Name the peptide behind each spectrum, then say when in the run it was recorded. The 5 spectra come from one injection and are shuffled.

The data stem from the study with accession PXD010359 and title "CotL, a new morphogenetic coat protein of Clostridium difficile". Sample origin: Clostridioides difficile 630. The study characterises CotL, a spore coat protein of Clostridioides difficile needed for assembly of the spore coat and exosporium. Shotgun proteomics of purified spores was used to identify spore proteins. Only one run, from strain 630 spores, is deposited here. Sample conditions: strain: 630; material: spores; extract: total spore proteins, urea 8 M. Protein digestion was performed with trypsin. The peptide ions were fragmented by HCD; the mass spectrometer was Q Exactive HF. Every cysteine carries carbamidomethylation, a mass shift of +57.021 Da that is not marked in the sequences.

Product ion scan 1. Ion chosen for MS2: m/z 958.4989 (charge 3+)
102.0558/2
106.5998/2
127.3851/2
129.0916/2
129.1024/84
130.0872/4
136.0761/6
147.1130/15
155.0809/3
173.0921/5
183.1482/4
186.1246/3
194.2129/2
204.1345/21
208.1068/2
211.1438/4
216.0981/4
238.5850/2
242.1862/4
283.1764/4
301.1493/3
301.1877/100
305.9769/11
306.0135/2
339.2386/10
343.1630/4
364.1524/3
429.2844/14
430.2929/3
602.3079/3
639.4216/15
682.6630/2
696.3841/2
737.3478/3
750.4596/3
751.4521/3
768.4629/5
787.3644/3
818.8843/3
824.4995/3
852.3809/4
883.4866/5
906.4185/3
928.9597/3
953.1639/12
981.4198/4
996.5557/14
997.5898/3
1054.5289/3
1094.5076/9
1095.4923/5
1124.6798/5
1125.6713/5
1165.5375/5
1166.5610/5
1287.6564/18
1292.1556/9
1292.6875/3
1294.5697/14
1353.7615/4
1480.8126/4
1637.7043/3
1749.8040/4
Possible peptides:
#1 KYNTTEN[Deamidated]EIAELNDIKLDEPIKPGK (0.95)
Labelled peaks:
- 301.19: y(3)
- 129.10: y(1)-H2O
- 204.13: y(2)
- 147.11: y(1)
- 639.42: y(6)
- 996.56: y(9)
- 429.28: y(4)
- 1294.57: b(11)
- 339.24: internal-PIK
- 1094.51: b(9)
- 136.08: imm Y
- 768.46: y(7)
- 883.49: y(8)
- 1165.54: b(10)
- 1124.68: y(10)
- 1166.56: b(20)++
- 211.14: internal-PI
- 981.42: b(8)
- 283.18: y(3)-H2O
- 343.16: internal-LND
- 852.38: b(7)
- 130.09: y(1)-NH3
- 183.15: internal-PI-CO
- 1749.80: b(15)
- 242.19: internal-IK
- 216.10: internal-NT
- 818.88: b(14)++
- 155.08: internal-PG
- 750.46: y(7)-H2O
- 186.12: y(2)-H2O
- 737.35: b(6)
- 102.06: imm E
tR = 67.5 min

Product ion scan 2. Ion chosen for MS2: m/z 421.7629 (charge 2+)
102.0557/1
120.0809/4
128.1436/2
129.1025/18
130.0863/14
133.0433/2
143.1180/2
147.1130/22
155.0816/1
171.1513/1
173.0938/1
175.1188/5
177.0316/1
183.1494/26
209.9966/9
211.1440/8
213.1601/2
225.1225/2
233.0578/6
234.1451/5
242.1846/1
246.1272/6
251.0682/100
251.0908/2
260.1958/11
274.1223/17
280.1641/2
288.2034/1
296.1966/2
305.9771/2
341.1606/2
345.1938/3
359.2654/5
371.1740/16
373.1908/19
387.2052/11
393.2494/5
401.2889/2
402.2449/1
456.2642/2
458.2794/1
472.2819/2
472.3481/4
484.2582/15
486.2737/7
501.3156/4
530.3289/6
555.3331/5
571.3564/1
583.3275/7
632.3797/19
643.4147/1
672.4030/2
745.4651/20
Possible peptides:
#1 PLCLVIK (0.99)
Labelled peaks:
- 183.15: a(2)
- 147.11: y(1)
- 745.47: y(6)
- 373.19: internal-CLV
- 632.38: y(5)
- 129.10: y(1)-H2O
- 371.17: b(3)
- 484.26: b(4)
- 130.09: y(1)-NH3
- 260.20: y(2)
- 387.21: internal-LCL
- 211.14: b(2)
- 486.27: internal-LCLV
- 583.33: b(5)
- 359.27: y(3)
- 555.33: a(5)
- 472.35: y(4)
- 133.04: imm C(cam)
- 456.26: a(4)
- 242.18: y(2)-H2O
tR = 60.1 min

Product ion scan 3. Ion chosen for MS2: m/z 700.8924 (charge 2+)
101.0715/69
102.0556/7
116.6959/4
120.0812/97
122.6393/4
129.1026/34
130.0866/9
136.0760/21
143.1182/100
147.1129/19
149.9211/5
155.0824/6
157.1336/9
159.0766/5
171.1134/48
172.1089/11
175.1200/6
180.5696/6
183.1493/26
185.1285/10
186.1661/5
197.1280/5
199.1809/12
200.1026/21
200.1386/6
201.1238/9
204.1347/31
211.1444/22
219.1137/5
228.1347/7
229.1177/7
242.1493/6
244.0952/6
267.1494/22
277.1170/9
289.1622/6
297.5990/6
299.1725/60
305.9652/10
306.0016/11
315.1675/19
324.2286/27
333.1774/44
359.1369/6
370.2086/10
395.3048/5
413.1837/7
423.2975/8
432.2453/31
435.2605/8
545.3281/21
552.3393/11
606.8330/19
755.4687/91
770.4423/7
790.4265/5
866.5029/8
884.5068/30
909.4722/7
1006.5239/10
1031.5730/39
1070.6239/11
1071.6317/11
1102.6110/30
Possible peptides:
#1 GIQAFEPILVEGK (0.99)
Labelled peaks:
- 143.12: a(2)
- 120.08: imm F
- 755.47: y(7)
- 101.07: imm Q
- 299.17: b(3)
- 171.11: b(2)
- 333.18: y(3)
- 1031.57: y(9)
- 129.10: y(1)-H2O
- 204.13: y(2)
- 432.25: y(4)
- 884.51: y(8)
- 1102.61: y(10)
- 324.23: internal-PIL
- 183.15: internal-PI-CO
- 211.14: internal-PI
- 545.33: y(5)
- 200.10: internal-QA
- 606.83: y(11)-H2O++
- 315.17: y(3)-H2O
- 147.11: y(1)
- 552.34: internal-PILVE
- 172.11: internal-QA-CO
- 370.21: b(4)
- 201.12: internal-VE-CO
- 277.12: internal-FE
- 130.09: y(1)-NH3
- 423.30: internal-PILV
- 866.50: y(8)-H2O
- 102.06: imm E
- 229.12: internal-VE
- 242.15: internal-IQ
- 219.11: internal-AF
tR = 80.5 min

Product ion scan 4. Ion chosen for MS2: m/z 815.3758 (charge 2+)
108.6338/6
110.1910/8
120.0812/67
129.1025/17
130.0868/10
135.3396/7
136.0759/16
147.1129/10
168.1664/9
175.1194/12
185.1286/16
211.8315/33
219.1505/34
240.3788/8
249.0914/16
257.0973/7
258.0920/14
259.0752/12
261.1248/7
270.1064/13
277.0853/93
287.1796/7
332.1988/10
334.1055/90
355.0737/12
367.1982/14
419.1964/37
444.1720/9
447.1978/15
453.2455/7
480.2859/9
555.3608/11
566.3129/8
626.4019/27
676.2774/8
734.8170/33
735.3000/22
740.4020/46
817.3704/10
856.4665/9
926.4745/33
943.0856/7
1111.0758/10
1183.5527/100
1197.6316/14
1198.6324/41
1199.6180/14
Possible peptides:
#1 M[Oxidation]EGIPCWPYIGYK (0.99)
Labelled peaks:
- 1183.55: y(9)
- 277.09: b(2)
- 334.11: b(3)
- 740.40: y(6)
- 419.20: a(4)
- 926.47: y(7)
- 129.10: y(1)-H2O
- 249.09: a(2)
- 136.08: imm Y
- 447.20: b(4)
- 367.20: y(3)
- 258.09: internal-PC
- 270.11: b(3)-CH4SO
- 259.08: b(2)-H2O
- 130.09: y(1)-NH3
- 147.11: y(1)
- 817.37: internal-PCWPYI
- 480.29: y(4)
- 444.17: internal-PCW
- 261.12: internal-PY
tR = 82.0 min

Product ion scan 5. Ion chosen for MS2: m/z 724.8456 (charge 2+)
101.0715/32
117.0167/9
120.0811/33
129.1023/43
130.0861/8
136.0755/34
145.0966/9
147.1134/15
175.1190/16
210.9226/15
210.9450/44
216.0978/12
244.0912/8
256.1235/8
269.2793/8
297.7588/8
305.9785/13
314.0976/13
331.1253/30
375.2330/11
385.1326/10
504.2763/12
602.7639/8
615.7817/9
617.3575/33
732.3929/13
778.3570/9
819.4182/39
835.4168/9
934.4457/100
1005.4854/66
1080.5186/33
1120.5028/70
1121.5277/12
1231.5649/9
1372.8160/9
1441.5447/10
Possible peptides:
#1 LSQDAN[Deamidated]SDIESIR (0.99)
Labelled peaks:
- 934.45: y(8)
- 1120.50: y(10)
- 1005.49: y(9)
- 819.42: y(7)
- 617.36: y(5)
- 101.07: imm Q
- 331.13: internal-SQD
- 175.12: y(1)
- 732.39: y(6)
- 216.10: internal-SQ
- 504.28: y(4)
- 375.23: y(3)
- 615.78: y(11)-H2O++
- 244.09: internal-QD
tR = 39.2 min